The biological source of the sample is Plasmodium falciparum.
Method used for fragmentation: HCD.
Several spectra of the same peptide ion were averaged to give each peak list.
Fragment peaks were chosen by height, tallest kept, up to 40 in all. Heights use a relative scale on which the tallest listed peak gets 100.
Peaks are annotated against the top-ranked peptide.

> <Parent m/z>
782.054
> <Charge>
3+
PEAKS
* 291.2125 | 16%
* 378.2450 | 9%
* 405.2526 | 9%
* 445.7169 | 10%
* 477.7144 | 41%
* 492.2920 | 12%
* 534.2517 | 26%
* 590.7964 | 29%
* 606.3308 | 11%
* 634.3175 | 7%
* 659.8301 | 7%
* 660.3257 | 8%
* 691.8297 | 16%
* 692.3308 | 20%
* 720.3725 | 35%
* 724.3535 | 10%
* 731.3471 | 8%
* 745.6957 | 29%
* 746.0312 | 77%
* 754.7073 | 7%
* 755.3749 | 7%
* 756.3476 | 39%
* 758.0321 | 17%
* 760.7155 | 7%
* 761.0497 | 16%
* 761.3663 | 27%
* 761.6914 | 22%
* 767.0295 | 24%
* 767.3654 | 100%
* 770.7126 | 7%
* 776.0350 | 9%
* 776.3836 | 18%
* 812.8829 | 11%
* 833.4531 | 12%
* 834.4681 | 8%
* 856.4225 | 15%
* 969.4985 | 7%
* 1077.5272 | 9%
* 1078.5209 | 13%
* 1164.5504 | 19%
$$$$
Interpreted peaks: y1 = 291.21, y2 = 378.25, y3 = 492.29, y4 = 606.33, y5 = 720.37, y6 = 833.45, y8 = 1077.53, y9 = 1164.55, b5++ = 477.71, b6++ = 534.25, b7++ = 590.80, b8++ = 634.32, b9++ = 691.83, b10++ = 756.35, b11++ = 812.88, precursor-CH4SO+++ = 760.72, precursor-H2O+++ = 776.04, precursor-NH3+++ = 776.38, b9++ iso1 = 692.33, precursor-CH4SO+++ iso1 = 761.05, y6 iso1 = 834.47
Putative IDs:
1) (+144.10)-M(+15.99)K(+144.10)DC(+57.02)DILSDEINNNSK(+144.10): 99%
PTMs: an iTRAQ 4-plex tag on the N-terminus, oxidation on M1, an iTRAQ 4-plex tag on K2, carbamidomethylation on C4 and an iTRAQ 4-plex tag on K16 | Elemental formula: C87[13C]9H162N25[15N]3O35S2 | Share of listed intensity explained: 48% | Cleavages seen: 11 of 15 | Order not fixed by the main ion series: M1-D5